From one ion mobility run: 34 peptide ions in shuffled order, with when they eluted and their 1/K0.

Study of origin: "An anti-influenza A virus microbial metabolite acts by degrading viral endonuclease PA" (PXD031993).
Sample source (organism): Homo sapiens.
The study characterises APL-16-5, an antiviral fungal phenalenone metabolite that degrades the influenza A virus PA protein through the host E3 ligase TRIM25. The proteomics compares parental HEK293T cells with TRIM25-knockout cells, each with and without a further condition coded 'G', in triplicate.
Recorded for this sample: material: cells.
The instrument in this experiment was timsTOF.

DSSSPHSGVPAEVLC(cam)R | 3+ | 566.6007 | 28.4 min | 0.822
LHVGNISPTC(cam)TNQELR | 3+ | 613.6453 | 29.8 min | 0.846
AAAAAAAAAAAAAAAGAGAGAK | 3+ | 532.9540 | 45.2 min | 0.935
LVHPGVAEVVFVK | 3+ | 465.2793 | 45.7 min | 0.815
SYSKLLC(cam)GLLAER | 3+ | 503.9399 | 57.8 min | 0.805
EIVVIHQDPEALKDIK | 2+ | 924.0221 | 39.2 min | 1.167
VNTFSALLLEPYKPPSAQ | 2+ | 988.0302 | 75.5 min | 1.208
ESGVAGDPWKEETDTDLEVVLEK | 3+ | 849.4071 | 63.0 min | 0.983
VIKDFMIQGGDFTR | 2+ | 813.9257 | 48.0 min | 1.084
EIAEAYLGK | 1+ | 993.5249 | 28.8 min | 1.245
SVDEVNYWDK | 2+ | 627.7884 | 33.5 min | 0.917
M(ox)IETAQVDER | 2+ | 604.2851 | 12.5 min | 0.917
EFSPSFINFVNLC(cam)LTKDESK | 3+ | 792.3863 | 80.3 min | 0.973
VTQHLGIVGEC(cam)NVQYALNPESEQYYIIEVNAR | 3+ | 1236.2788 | 71.4 min | 1.158
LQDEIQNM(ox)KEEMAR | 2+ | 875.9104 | 15.7 min | 1.093
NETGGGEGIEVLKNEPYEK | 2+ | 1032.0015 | 33.6 min | 1.267
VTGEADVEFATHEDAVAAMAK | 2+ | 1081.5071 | 45.2 min | 1.316
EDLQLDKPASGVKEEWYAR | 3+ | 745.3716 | 38.0 min | 0.994
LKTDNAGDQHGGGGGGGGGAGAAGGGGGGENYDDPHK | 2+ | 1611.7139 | 7.2 min | 1.314
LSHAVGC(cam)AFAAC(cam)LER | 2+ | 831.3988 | 37.7 min | 1.090
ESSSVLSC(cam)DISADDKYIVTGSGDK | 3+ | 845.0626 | 46.5 min | 0.966
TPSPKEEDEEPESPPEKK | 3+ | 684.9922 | 7.4 min | 0.946
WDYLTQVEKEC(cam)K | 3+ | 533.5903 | 40.1 min | 0.842
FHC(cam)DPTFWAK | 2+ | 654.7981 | 37.2 min | 0.950
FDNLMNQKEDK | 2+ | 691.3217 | 16.8 min | 1.006
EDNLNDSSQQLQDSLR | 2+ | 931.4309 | 35.4 min | 1.106
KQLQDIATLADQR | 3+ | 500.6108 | 32.7 min | 0.797
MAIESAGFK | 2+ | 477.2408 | 29.1 min | 0.825
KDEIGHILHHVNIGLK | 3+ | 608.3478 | 37.3 min | 0.901
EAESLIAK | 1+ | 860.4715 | 16.4 min | 1.188
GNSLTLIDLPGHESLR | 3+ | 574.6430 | 54.5 min | 0.832
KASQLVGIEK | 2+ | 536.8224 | 13.9 min | 0.889
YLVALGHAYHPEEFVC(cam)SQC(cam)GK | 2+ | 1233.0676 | 45.7 min | 1.346
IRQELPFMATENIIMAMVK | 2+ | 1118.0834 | 86.9 min | 1.301